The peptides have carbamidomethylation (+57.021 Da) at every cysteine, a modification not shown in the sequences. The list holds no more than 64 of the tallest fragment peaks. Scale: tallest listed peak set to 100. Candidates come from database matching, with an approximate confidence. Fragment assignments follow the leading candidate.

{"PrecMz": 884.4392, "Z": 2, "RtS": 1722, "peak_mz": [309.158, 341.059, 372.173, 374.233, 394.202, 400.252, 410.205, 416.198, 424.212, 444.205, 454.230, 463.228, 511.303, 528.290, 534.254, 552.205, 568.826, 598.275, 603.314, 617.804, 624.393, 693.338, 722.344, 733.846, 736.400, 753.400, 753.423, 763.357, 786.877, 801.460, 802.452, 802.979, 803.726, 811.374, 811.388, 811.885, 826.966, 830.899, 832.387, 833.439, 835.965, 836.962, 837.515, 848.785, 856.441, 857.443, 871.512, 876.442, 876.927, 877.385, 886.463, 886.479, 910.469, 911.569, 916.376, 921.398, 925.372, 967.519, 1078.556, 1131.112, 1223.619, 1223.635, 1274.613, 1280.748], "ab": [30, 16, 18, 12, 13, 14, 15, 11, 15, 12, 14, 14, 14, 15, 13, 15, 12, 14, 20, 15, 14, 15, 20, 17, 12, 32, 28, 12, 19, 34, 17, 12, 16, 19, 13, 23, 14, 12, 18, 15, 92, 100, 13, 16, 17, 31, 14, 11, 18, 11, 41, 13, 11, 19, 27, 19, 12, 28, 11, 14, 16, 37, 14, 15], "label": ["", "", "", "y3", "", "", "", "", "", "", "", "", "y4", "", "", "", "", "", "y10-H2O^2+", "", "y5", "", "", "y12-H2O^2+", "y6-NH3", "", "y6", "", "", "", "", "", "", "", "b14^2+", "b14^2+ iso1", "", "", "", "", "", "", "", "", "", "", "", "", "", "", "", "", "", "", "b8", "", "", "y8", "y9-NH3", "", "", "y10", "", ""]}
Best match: (+26)-IGSCTQQDVELHVQK (0.80)

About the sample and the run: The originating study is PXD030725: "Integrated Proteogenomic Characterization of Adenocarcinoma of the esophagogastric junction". Organism of origin: Homo sapiens. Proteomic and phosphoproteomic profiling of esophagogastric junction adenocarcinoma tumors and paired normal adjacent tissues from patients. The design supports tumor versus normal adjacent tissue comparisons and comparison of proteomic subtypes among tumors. The proteins were cleaved with trypsin. Acquisition instrument: autoflex.